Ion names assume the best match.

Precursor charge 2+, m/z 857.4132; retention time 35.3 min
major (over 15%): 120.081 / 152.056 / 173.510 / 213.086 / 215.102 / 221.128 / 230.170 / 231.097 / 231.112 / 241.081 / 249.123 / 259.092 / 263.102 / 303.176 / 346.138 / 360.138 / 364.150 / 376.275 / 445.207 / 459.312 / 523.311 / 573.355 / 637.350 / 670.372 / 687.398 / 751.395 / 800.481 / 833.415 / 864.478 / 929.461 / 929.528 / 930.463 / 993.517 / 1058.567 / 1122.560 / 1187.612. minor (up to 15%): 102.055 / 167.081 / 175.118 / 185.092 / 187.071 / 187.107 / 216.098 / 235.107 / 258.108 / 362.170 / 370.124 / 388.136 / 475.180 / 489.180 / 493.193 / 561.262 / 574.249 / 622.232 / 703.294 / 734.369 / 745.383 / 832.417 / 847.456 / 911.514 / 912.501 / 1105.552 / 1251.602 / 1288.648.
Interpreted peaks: 376.275 -> y1+, 523.311 -> y2+, 637.350 -> y3+, 751.395 -> y4+, 864.478 -> y5+, 993.517 -> y6+, 1122.560 -> y7+, 1251.602 -> y8+, 215.102 -> b2+, 362.170 -> b3+, 459.312 -> y2-CH4SO+, 573.355 -> y3-CH4SO+, 687.398 -> y4-CH4SO+, 734.369 -> y4-NH3+, 800.481 -> y5-CH4SO+, 847.456 -> y5-NH3+, 929.528 -> y6-CH4SO+, 1058.567 -> y7-CH4SO+, 1187.612 -> y8-CH4SO+, 1288.648 -> y9-CH4SO+, 445.207 -> b4-H2O+, 574.249 -> b5-H2O+, 703.294 -> b6-H2O+, 187.107 -> a2+, 346.138 -> internal DFT-H2O, 360.138 -> internal TEE, 364.150 -> internal DFT, 370.124 -> internal EEE-H2O, 388.136 -> internal EEE, 489.180 -> internal TEEE, 493.193 -> internal DFTE, 102.055 -> immonium E, 120.081 -> immonium F, 230.170 -> intact tag
Suggested sequence: VDFTEEEINNM(+15.99)K(+229.16) [secure, 99%]
Modified residues: oxidation on M11 and a TMT 6/10/11-plex tag on K12
Molecular formula: C70[13C]4H117N16[15N]O27S
Explained intensity: 67%
Bonds covered: 10 of 11
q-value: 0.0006
Organism: Homo sapiens
Observed mass: 1712.812 Da

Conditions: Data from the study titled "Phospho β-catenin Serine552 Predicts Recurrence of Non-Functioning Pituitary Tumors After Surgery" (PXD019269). Species of origin: Homo sapiens. Phosphoproteomic comparison of non-functioning pituitary neuroendocrine tumours grouped as non-invasive/non-recurrent, invasive and recurrent, aiming to find phosphorylation markers of recurrence after surgery. Tumour lysates were pooled per subgroup, TMT 4-plex labelled, combined, fractionated into 12 fractions and each fraction run in duplicate. Sample conditions: material: pituitary tumour tissue; clinical group: non-functioning pituitary tumour; extract: TiO2 phosphopeptide enrichment; tmt channels: non-invasive/non-recurrent (126), invasive (127, 129), recurrent (130); fraction: bRPLC fraction 4. enzyme=trypsin. Spectra from LTQ Orbitrap, fragmentation method HCD.